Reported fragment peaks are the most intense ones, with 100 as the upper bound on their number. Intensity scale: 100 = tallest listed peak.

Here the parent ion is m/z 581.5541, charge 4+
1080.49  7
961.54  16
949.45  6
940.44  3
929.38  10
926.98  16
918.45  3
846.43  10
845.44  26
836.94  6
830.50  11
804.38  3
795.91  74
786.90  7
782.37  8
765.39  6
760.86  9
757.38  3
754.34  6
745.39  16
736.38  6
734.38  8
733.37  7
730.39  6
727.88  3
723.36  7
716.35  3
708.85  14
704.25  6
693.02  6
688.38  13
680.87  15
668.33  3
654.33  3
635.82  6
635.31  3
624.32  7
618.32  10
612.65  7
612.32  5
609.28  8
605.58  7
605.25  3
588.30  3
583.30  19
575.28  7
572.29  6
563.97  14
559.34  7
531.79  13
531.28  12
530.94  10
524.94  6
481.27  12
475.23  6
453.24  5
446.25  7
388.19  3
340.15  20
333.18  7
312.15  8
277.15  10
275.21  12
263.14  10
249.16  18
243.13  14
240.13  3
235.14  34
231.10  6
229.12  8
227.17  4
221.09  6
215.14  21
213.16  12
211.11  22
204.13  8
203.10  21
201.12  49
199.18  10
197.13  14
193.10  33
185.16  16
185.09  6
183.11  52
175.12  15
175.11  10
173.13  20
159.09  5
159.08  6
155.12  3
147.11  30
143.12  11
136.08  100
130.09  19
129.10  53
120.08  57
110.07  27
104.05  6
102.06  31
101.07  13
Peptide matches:
* EVELYVTEIEKEKEEAEKK (very high)
Formula: C102H167N23O38; Theoretical neutral mass: 2322.1842 Da; Error: +1.3 ppm; Bond coverage: 10 of 18; Observed mass: 2322.187 Da; Order not shown by the fragments: E1-V2, E3-L4, E10-K13, E14-E17
Assigned peaks: 147.11: y_1 | 275.21: y_2 | 624.32: y_10++ | 680.87: y_11++ | 745.39: y_12++ | 845.44: y_14++ | 563.97: y_14+++ | 926.98: y_15++ | 618.32: y_15+++ | 229.12: b_2 | 733.37: b_6 | 795.91: b_13++ | 530.94: b_13+++ | 129.10: y_1-H2O | 130.09: y_1-NH3 | 736.38: y_12-H2O++ | 836.94: y_14-NH3++ | 211.11: b_2-H2O | 340.15: b_3-H2O | 453.24: b_4-H2O | 723.36: b_12-NH3++ | 786.90: b_13-H2O++ | 102.06: a_1 | 201.12: a_2 | 136.08: Y immonium | 531.28: b_13+++ 13C

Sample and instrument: Sample from Homo sapiens. Recorded for this sample: material: ejaculated spermatozoa. For digestion, trypsin was used. Peptide fragmentation: HCD.